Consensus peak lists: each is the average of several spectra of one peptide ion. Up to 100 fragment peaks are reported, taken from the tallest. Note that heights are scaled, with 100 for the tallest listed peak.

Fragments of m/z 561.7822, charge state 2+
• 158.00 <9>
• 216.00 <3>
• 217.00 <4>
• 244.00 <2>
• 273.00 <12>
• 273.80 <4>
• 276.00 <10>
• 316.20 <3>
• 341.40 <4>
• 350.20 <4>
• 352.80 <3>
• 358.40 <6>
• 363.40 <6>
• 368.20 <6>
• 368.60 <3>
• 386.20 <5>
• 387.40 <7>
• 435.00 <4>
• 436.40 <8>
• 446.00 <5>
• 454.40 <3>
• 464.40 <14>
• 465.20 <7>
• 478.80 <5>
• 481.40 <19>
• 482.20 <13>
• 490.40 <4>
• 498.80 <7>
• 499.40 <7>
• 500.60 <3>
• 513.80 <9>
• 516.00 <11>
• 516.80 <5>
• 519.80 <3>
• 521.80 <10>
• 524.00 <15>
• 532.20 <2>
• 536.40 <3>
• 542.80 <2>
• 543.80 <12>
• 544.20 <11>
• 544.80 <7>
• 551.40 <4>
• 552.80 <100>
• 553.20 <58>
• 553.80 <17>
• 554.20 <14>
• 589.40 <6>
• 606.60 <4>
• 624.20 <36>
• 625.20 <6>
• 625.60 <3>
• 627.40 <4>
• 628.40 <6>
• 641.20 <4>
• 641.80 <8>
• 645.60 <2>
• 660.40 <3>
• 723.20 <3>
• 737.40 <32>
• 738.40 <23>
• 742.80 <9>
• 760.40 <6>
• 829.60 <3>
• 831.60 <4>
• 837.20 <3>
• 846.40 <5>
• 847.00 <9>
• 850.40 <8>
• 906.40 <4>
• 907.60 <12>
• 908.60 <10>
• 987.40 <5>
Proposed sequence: NTGLLC(cam)TSTR (99%)
Modified residues: carbamidomethylation on C6; Explained intensity: 42%; Bonds covered: 7 of 9; Stretches of unproven order: N1-T2, T9-R10
Peak identities: y2 276.00; y4 464.40; y5 624.20; y6 737.40; y7 850.40; y8 907.60; b2 216.00; b3 273.00; b4 386.20; b5 499.40; b7 760.40; y1-NH3 158.00; b4-H2O 368.20; b5-H2O 481.40; b6-H2O 641.20; precursor-H2O^2 552.80; y5+i 625.20

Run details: Derived from Danio rerio. MS2 fragmentation method: CID. Fragment masses are of low resolution, good to about 0.5 m/z.